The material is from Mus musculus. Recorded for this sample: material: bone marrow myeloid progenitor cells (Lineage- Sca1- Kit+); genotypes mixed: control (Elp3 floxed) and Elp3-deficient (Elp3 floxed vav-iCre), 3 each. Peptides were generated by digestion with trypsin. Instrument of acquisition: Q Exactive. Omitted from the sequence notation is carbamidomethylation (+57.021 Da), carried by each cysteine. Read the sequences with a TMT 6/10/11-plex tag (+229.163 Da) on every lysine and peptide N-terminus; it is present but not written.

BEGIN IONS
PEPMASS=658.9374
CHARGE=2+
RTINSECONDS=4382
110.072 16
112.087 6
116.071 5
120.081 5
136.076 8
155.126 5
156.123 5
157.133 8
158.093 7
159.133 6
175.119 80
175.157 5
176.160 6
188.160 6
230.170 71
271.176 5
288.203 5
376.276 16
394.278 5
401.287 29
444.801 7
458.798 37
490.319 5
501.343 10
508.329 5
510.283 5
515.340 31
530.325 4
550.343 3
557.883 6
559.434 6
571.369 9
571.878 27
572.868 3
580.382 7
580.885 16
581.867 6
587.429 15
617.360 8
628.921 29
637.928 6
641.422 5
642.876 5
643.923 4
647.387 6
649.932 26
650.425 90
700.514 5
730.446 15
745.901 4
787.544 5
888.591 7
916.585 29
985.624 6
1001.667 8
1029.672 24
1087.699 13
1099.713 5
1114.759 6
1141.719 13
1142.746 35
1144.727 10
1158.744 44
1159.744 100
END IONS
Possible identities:
1) KLSELLR | likely
2) KISELIR | unlikely
The sequence fits with Ile and with Leu.
Fragment assignments (best match):
y1 175.119
y2 288.203
y3 401.287
y4 530.325
y5 617.360
y6 730.446
b1 587.429
b2 700.514
b3 787.544
b4 916.585
b4++ 458.798
b5 1029.672
b5++ 515.340
b6 1142.746
b6++ 571.878
y1-NH3 158.093
y2-NH3 271.176
a1 559.434
a4 888.591
a6 1114.759
precursor-H2O++ 649.932
precursor-NH3++ 650.425
immonium R-NH3 112.087
tag ion 230.170